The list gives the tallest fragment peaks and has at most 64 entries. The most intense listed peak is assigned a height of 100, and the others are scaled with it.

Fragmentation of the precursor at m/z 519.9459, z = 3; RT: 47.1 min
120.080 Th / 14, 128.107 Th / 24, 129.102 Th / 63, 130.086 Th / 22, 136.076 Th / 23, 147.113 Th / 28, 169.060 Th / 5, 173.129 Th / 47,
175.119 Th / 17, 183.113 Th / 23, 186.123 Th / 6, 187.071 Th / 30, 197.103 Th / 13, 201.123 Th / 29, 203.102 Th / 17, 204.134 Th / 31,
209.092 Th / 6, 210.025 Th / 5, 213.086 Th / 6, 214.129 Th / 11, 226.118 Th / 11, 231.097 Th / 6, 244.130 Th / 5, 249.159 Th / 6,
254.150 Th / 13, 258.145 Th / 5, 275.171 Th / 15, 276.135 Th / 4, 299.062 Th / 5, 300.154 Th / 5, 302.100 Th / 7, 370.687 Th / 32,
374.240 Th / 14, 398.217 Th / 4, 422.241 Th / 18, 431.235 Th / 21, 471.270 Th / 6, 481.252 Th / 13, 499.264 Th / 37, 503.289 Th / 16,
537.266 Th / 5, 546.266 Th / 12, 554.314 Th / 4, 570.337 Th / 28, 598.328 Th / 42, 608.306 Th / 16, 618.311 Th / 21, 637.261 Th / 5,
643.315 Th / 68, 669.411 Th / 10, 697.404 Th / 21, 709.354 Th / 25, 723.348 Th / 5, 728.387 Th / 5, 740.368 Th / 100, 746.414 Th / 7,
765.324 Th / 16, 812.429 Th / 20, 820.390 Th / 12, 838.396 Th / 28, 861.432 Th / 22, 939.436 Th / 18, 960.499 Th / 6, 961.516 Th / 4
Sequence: GRPSTVVDKDEGLGK
Probability correct: 99%
PTMs: none; Chemical formula: C65H112N20O24; Theoretical neutral mass: 1556.8158 Da; Intensity explained: 38%; Precursor neutral mass: 1556.816 Da; Order not fixed by the main ion series: G1-R2, P3-S4, G12-L13
Peaks accounted for: y1+ +K 147.113, y2+ +G 204.134, y4+ +GL 374.240, y5+ +E 503.289, y6+ +D 618.311, y7+ +K 746.414, y8+ +D 861.432, y9+ +V 960.499, b2+ +GR 214.129, b4+ +PS 398.217, b5+ +T 499.264, b6+ +V 598.328, b7+ +V 697.404, b8+ +D 812.429, y1-H2O+ 129.102, y1-NH3+ 130.086, y2-H2O+ 186.123, y7-H2O+ 728.387, b2-NH3+ 197.103, b5-H2O+ 481.252, a5+ 471.270, a6+ 570.337, internal EGL 300.154, internal DEG 302.100

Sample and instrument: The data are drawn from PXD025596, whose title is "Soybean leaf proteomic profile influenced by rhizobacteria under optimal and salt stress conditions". Sample from Glycine max. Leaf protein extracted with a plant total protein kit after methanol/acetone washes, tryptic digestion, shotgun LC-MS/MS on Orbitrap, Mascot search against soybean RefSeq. The protein sample was treated with trypsin for digestion. The instrument in this experiment was Q Exactive HF.